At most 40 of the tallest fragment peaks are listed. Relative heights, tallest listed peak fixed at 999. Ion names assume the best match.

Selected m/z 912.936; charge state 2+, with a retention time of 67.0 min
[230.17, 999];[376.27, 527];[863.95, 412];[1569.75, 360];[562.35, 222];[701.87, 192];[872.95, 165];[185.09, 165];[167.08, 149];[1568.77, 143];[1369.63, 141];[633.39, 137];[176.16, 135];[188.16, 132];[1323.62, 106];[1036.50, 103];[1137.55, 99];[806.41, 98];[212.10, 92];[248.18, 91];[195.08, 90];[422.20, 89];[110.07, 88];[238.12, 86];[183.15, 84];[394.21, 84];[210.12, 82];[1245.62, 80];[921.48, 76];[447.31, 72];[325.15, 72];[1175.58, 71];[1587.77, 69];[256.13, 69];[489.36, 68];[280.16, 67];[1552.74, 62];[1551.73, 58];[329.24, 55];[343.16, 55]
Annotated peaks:
y1 376.27
y2 562.35
y3 633.39
y5 921.48
y6 1036.50
y9++ 701.87
y10 1569.75
b2 185.09
b3 256.13
y7-NH3 1175.58
y10-H2O 1551.73
b2-H2O 167.08
b3-H2O 238.12
b4-H3PO4 325.15
b5-H3PO4 422.20
b8-H3PO4 806.41
precursor-H3PO4++ 863.95
cleaved tag 230.17
y10-H2O isotope 1552.74
Candidate sequences:
1) (+42.01)-AAAS(+79.97)PLRDC(+57.02)QAWK(+229.16) (0.99)
Intensity explained: 66%
Bonds covered: 8 of 12
Residues the ladder does not order: A1-A2, P5-R7, C9-Q10

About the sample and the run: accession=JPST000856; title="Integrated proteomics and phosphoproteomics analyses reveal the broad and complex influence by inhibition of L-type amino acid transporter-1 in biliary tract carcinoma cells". The sample material stems from Homo sapiens. Experimental condition: strain: KKU-100; material: biliary tract cancer cells; extract: IMAC phosphopeptide enrichment. The protein sample was treated with trypsin for digestion. Data acquired on Q Exactive.